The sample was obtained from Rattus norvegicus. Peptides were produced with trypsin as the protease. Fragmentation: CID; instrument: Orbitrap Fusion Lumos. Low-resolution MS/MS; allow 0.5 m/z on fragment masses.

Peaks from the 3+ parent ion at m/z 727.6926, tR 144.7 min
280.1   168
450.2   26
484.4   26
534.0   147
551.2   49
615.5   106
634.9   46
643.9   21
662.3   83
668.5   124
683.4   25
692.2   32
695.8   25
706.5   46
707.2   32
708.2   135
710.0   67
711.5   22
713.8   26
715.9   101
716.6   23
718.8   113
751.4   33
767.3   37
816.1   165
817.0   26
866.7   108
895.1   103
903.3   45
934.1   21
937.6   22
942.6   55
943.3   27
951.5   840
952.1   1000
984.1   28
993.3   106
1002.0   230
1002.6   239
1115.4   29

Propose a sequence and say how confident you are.
[TMT6plex]-TGLSIHEVYGQSETGITC[Carbamidomethyl]
Reliability: very strong, 99%

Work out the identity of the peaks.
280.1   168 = y2
450.2   26 = y4
484.4   26 = b7^2
534.0   147 = b8^2
551.2   49 = y5
615.5   106 = b9^2
634.9   46 = b10-18^2
643.9   21 = b10^2
662.3   83 = y6-18
668.5   124 = unknown
683.4   25 = b5-18
692.2   32 = unknown
695.8   25 = unknown
706.5   46 = unknown
707.2   32 = unknown
708.2   135 = b11^2
710.0   67 = unknown
711.5   22 = unknown
713.8   26 = unknown
715.9   101 = unknown
716.6   23 = unknown
718.8   113 = unknown
751.4   33 = b12^2
767.3   37 = y7
816.1   165 = b13^2
817.0   26 = unknown
866.7   108 = b14^2
895.1   103 = b15^2 or y8
903.3   45 = unknown
934.1   21 = unknown
937.6   22 = unknown
942.6   55 = b16-18^2
943.3   27 = unknown
951.5   840 = b16^2
952.1   1000 = unknown
984.1   28 = unknown
993.3   106 = b17-18^2
1002.0   230 = b17^2
1002.6   239 = unknown
1115.4   29 = y10

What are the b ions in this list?
b7, b8, b9, b10, b11, b12, b13, b14, b16 and b17.